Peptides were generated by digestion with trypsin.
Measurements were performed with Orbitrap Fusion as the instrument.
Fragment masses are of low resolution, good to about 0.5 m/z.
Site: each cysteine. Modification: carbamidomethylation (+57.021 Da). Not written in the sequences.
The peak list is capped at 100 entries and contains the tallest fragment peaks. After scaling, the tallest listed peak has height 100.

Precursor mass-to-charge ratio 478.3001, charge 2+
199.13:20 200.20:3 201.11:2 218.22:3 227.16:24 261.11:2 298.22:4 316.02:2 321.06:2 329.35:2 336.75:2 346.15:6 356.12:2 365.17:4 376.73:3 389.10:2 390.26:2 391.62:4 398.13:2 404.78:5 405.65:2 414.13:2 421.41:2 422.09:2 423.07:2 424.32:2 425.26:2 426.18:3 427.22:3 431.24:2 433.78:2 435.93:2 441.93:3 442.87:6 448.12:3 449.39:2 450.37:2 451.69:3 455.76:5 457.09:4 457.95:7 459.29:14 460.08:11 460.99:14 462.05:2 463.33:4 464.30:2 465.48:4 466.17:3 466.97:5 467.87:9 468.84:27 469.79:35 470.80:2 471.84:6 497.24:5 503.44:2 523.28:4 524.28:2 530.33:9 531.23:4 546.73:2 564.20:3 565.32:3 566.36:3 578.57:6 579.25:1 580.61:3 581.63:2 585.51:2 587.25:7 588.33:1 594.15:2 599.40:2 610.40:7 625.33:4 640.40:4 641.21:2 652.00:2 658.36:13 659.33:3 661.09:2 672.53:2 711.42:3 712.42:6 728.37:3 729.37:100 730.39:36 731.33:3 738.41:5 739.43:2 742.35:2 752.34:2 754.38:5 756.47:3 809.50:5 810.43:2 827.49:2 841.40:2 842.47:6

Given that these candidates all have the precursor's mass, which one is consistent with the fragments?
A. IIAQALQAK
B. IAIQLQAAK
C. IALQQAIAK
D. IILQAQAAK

Selected: A, IIAQALQAK. Ion matches (b and y): 17 for A, 10 for B, 11 for C and 9 for D.

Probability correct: 0.99
What each peak is: a2 = 199.13, y2 = 218.22, b2 = 227.16, b3 = 298.22, y3 = 346.15, b4 = 426.18, y4 = 459.29, b5 = 497.24, y5 = 530.33, y5 isotope = 531.23, b6 = 610.40, y6 = 658.36, y6 isotope = 659.33, y7-NH3 = 712.42, y7 = 729.37, y7 isotope = 730.39, b7 = 738.41, b7 isotope = 739.43, b8 = 809.50, b8 isotope = 810.43, y8 = 842.47